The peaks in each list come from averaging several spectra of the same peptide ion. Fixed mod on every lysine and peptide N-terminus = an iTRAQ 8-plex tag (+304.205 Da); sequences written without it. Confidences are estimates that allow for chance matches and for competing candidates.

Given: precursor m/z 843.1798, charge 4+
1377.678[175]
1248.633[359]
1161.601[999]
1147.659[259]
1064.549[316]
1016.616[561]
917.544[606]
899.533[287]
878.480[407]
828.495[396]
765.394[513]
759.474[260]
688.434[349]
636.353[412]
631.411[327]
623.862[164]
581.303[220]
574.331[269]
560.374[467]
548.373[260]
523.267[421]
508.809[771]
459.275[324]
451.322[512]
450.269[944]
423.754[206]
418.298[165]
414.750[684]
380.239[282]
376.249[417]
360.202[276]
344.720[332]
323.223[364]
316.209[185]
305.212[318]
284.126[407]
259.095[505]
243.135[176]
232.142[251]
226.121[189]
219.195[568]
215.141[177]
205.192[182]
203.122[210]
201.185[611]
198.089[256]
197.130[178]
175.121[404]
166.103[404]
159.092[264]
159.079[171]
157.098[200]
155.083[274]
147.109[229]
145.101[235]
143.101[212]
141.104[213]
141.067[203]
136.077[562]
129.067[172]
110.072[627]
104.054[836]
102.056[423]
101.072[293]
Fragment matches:
- y1 +R, 175.121
- y2 +G, 232.142
- y3 +Q, 360.202
- y4 +Y, 523.267
- y5 +L, 636.353
- y6 +E, 765.394
- y7 +I, 878.480
- y9 +GE, 1064.549
- y10 +P, 1161.601
- y10(2+), 581.303
- y11 +S, 1248.633
- y12 +E, 1377.678
- b1 +A, 376.249
- b3 +IA, 560.374
- b4 +A, 631.411
- b5 +G, 688.434
- b6 +A, 759.474
- b8 +SA, 917.544
- b9 +V, 1016.616
- b10 +M, 1147.659
- b7-H2O, 828.495
- b8-H2O, 899.533
- int AG, 129.067
- int AS-H2O, 141.067
- int PG, 155.083
- int VG, 157.098
- int AS, 159.079
- int EI-CO, 215.141
- int EI, 243.135
- int EE, 259.095
- int PGE, 284.126
- immonium Q, 101.072
- immonium E, 102.056
- immonium M, 104.054
- immonium Y, 136.077
- tag ion, 305.212
Ranked matches:
- AIAAGASAVMVGSMLAGTEESPGEIELYQGR (near certain)
Theoretical neutral mass: 3368.6899 Da | Share of listed intensity explained: 58% | Protein's organism: Escherichia coli | Residues whose order the peaks leave open: I2-A3, S7-A8, V11-E19, G23-E24

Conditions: Species of origin: Escherichia coli. The data were collected using HCD fragmentation.